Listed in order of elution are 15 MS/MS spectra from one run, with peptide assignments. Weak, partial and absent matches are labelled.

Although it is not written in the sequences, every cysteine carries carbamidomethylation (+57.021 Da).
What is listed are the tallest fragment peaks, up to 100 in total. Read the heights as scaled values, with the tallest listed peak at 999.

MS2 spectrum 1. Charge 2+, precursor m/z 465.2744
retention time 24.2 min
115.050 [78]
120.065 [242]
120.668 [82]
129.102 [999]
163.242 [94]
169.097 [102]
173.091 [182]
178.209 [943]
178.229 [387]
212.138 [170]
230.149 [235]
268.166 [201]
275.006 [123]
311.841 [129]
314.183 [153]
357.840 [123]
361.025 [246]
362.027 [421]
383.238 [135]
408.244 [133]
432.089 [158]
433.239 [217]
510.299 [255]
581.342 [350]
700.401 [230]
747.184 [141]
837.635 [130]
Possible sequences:
* KTPAVK(gg)AT (prob. 90%)
PTMs: a diglycine remnant of ubiquitin on K6
Ions assigned: 120.065: y1, 230.149: b2, 700.401: y6, 433.239: y3, 173.091: y2-H2O, 212.138: b2-H2O

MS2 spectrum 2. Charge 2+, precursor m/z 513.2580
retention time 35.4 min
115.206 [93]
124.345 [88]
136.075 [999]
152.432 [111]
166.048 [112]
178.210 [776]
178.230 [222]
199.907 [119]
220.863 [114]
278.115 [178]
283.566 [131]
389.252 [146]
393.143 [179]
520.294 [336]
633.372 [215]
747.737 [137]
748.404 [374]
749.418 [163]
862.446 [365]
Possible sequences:
* YNDLMKK(gg) (prob. 50%)
* YNDLMK(gg)K (prob. 50%)
The peaks do not settle the modification site.
Ions assigned, assuming the first: 136.075: Imm-Y, 748.404: y5, 862.446: y6, 520.294: y3, 633.372: y4, 393.143: b3, 278.115: b2, 389.252: y2

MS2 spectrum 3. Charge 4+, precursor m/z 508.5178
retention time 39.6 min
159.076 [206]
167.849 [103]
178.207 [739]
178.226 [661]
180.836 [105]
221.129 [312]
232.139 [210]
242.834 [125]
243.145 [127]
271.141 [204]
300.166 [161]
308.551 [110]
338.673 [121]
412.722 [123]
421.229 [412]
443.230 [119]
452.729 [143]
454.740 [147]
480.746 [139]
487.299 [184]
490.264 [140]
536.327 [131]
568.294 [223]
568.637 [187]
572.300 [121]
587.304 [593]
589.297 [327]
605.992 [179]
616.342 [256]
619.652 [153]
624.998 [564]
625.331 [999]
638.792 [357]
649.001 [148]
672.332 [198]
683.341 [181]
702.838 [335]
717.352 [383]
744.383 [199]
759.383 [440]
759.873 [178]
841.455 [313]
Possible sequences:
* SALK(gg)LKNEEVESERER (prob. 95%)
PTMs: a diglycine remnant of ubiquitin on K4
Ions assigned: 625.331: y14³⁺ iso1, 587.304: y13³⁺, 624.998: y14³⁺, 759.383: y12²⁺, 638.792: y10²⁺, 702.838: y11²⁺, 159.076: b2, 619.652: b15³⁺, 452.729: y7²⁺, 338.673: y5²⁺

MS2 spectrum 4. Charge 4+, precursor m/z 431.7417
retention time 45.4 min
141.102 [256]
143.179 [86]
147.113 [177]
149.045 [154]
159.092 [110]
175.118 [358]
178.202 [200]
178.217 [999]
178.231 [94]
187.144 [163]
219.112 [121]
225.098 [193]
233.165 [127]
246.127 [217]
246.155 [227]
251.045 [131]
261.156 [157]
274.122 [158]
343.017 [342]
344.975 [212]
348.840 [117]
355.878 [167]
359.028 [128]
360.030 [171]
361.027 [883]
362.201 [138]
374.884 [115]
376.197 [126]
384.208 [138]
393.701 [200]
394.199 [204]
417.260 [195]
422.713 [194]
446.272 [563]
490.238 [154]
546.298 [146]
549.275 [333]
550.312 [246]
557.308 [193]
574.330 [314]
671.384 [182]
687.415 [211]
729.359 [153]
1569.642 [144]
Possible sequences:
* SHKDEVVK(gg)IQSLAR (prob. 75%)
* SHK(gg)DEVVKIQSLAR (prob. 15%)
The peaks do not settle the modification site.
Ions assigned, assuming the first: 446.272: y4, 175.118: y1, 574.330: y5, 246.155: y2, 687.415: y6, 225.098: b2, 557.308: y5-NH3, 384.208: b9³⁺

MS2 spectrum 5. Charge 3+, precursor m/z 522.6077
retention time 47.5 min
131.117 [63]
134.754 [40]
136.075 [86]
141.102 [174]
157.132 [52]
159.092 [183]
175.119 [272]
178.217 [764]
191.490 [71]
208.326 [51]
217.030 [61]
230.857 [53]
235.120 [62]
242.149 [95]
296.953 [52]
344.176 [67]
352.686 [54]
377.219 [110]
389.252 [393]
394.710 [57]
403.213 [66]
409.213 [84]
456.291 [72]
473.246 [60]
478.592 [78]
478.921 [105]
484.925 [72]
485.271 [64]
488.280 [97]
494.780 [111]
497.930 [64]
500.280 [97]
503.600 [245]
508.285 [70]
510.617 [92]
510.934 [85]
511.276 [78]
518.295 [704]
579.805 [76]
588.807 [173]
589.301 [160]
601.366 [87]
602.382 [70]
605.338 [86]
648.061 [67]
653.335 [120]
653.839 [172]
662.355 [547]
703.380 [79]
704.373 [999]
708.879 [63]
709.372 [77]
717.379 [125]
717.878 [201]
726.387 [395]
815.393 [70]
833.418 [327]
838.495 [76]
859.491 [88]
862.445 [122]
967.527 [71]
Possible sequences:
* K(gg)FTNKEWETIR (prob. 90%)
* KFTNK(gg)EWETIR (prob. 5%)
The peaks do not settle the modification site.
PTMs: a diglycine remnant of ubiquitin on K1
Ions assigned, assuming the first: 704.373: y5, 518.295: y4, 389.252: y3, 833.418: y6, 175.119: y1, 159.092: Imm-W, 588.807: y9²⁺, 653.839: y10-H2O²⁺ iso1, 862.445: b6, 653.335: y10-H2O²⁺, 500.280: y4-H2O, 579.805: y9-H2O²⁺, 344.176: y5-NH3²⁺

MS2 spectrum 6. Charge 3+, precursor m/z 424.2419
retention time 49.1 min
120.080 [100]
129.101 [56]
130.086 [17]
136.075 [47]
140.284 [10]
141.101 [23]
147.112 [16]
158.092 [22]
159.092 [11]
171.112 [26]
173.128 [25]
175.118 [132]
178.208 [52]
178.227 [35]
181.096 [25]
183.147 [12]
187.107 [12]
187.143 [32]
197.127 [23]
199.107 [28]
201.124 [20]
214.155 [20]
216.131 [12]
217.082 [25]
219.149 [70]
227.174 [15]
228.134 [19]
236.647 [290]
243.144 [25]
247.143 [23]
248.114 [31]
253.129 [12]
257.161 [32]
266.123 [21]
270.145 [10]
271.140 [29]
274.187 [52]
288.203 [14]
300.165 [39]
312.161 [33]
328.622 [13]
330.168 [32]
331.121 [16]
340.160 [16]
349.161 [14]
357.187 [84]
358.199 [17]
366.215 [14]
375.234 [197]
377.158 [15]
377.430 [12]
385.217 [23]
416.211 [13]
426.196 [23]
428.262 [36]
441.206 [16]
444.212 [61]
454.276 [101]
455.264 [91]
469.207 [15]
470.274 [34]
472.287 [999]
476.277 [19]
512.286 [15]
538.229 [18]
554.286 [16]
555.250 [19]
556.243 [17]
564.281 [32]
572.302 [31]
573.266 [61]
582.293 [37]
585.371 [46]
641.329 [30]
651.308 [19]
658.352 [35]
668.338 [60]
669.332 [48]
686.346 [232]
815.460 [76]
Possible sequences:
* NK(gg)SELLPTVR (prob. 99%)
PTMs: a diglycine remnant of ubiquitin on K2
Ions assigned: 472.287: y4, 236.647: y4²⁺, 686.346: b5, 375.234: y3, 175.118: y1, 454.276: y4-H2O, 455.264: y4-NH3, 357.187: b2, 573.266: b4, 668.338: b5-H2O, 274.187: y2, 585.371: y5, 658.352: a5, 330.168: int SEL, 257.161: y2-NH3, 572.302: int K(gg)SEL, 199.107: int PT, 171.112: int PT-CO, 181.096: int PT-H2O, 173.128: int TV-CO, 217.082: int SE, 158.092: y1-NH3, 201.124: int TV, 228.134: y4-NH3²⁺, 555.250: b4-H2O, 340.160: b2-NH3, 227.174: int LL

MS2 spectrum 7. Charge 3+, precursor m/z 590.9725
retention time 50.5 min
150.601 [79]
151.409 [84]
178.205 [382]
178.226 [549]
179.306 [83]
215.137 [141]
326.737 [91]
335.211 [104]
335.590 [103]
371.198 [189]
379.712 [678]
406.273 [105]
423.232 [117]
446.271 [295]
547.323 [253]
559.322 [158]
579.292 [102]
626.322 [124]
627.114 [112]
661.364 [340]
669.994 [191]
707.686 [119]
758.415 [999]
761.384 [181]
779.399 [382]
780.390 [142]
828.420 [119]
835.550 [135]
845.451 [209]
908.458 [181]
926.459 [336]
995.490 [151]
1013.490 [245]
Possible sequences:
* DGLAPEK(gg)TSPDRDKK (prob. 60%)
Ions assigned: 758.415: y6, 379.712: y6²⁺, 661.364: y5, 926.459: b8, 1013.490: b9, 845.451: y7, 371.198: y6-NH3²⁺, 995.490: b9-H2O, 828.420: y7-NH3, 423.232: y7²⁺

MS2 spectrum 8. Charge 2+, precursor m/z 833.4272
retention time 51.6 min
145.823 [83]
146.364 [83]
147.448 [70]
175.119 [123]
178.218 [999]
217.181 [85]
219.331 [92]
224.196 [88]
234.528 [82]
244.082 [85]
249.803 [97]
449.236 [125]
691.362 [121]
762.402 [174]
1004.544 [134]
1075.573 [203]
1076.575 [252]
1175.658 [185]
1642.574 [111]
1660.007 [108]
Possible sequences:
* AFDSAVAK(gg)ALEHHR (prob. 90%)
PTMs: a diglycine remnant of ubiquitin on K8
Ions assigned: 1076.575: y8 iso1, 1075.573: y8, 762.402: y6, 1004.544: y7, 449.236: y3, 175.119: y1, 691.362: y5

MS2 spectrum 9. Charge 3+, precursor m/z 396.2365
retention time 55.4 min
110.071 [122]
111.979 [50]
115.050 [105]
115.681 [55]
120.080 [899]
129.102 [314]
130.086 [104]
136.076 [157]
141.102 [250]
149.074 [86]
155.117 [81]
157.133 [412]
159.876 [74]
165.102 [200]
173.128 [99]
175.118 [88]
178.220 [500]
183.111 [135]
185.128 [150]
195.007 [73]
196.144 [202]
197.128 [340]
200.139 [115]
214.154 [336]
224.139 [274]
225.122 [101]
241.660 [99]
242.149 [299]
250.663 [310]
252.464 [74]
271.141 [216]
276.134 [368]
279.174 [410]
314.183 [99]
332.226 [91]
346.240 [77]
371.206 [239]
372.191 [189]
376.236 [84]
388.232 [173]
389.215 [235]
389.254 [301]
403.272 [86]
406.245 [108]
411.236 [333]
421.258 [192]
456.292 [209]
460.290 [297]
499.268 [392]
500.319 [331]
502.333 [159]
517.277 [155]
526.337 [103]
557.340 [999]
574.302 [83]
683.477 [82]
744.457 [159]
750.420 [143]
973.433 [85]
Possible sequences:
* QLFQLPAK(gg)K (prob. 95%)
PTMs: a diglycine remnant of ubiquitin on K8
Ions assigned: 557.340: y4, 120.080: Imm-F, 279.174: y4²⁺, 499.268: b4-H2O, 276.134: int FQ, 214.154: a2, 411.236: int PAK(gg), 129.102: y1-H2O, 389.254: y2, 242.149: b2, 460.290: y3, 224.139: b2-H2O, 371.206: b3-H2O, 389.215: b3, 372.191: b3-NH3, 517.277: b4, 130.086: y1-NH3, 225.122: b2-NH3, 314.183: int AK(gg)

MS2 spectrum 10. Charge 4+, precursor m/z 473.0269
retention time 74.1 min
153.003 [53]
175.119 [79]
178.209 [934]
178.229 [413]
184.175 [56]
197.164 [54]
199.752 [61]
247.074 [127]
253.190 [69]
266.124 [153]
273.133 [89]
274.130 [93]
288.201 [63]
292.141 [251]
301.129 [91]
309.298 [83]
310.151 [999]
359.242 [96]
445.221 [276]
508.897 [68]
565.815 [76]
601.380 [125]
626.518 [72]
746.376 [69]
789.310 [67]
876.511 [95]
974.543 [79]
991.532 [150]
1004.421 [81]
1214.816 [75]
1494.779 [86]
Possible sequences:
* EKLVLTTLDFQK(gg)ALR (prob. 90%)
PTMs: a diglycine remnant of ubiquitin on K12
Ions assigned: 991.532: y7, 601.380: y4, 359.242: y3, 876.511: y6, 175.119: y1, 288.201: y2

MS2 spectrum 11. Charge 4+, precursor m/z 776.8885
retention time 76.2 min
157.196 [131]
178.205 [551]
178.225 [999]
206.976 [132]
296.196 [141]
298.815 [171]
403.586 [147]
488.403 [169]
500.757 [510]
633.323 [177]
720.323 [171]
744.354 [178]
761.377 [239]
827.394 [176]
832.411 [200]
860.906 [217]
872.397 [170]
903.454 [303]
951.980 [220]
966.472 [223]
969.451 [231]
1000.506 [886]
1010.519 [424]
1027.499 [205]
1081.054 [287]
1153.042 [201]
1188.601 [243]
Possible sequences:
* LSQQLCDVTLQVK(gg)YQDAPAAQFMAHK (prob. 60%)
Ions assigned: 1000.506: y9, 500.757: y9²⁺, 903.454: y8, 1081.054: y18²⁺, 761.377: y6, 1027.499: b9-H2O, 832.411: y7, 744.354: y6-NH3, 633.323: y5

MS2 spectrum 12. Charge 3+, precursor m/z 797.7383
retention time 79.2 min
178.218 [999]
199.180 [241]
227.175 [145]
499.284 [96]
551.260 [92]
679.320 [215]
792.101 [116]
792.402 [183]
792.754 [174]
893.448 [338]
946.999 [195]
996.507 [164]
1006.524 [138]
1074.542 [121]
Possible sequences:
* LIEAK(gg)EALENCITLQDFNR (prob. 90%)
PTMs: a diglycine remnant of ubiquitin on K5
Ions assigned: 893.448: y7, 199.180: a2, 679.320: y5, 792.402: y6, 227.175: b2, 1006.524: y8, 551.260: y4

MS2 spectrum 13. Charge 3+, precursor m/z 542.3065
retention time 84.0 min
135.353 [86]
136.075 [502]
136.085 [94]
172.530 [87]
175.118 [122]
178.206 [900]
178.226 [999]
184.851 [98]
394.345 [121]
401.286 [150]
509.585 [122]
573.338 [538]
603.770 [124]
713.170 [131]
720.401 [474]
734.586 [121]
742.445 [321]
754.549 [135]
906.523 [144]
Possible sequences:
* LK(gg)TITAYFGDLIR (prob. 90%)
PTMs: a diglycine remnant of ubiquitin on K2
Ions assigned: 573.338: y5, 136.075: Imm-Y, 720.401: y6, 742.445: b6, 401.286: y3, 175.118: y1

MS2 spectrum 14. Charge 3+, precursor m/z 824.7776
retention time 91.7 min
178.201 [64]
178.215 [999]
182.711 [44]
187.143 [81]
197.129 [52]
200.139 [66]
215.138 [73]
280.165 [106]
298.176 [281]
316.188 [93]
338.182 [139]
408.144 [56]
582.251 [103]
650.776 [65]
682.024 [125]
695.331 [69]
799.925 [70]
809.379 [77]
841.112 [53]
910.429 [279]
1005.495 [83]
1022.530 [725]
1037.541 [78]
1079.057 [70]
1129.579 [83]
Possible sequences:
* LTTLPSDFCGLTHLVK(gg)LDLSK (prob. 55%)
* LTTLPSDFCGLTHLVKLDLSK(gg) (prob. 5%)
The peaks do not settle the modification site.
Ions assigned, assuming the first: 1022.530: y17²⁺, 298.176: b3-H2O, 316.188: b3, 1129.579: y19²⁺, 187.143: a2, 215.138: b2, 1079.057: y18²⁺, 197.129: b2-H2O

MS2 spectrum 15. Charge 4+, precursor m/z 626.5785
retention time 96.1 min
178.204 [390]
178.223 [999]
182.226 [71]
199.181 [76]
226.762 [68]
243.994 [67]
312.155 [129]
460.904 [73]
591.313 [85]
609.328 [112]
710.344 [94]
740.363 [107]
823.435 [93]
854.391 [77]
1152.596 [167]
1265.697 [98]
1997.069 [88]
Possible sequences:
* GRPQDSVNVDAVISK(gg)IESTFAR (prob. 60%)
Ions assigned: 1152.596: y9, 740.363: b7, 1265.697: y10, 710.344: y6, 823.435: y7

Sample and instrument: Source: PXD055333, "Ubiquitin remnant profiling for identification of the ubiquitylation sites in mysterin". Species sampled: Homo sapiens. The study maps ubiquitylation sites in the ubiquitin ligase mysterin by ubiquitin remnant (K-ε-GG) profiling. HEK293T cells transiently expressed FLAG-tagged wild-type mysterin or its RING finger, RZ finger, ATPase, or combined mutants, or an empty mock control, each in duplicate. Recorded for this sample: strain: HEK293T; material: cells; genotype: mysterin RING finger mutant (H4014N) overexpression; extract: K-ε-GG ubiquitin remnant peptide enrichment. enzyme=trypsin. Data were collected with HCD fragmentation on Orbitrap Fusion Lumos.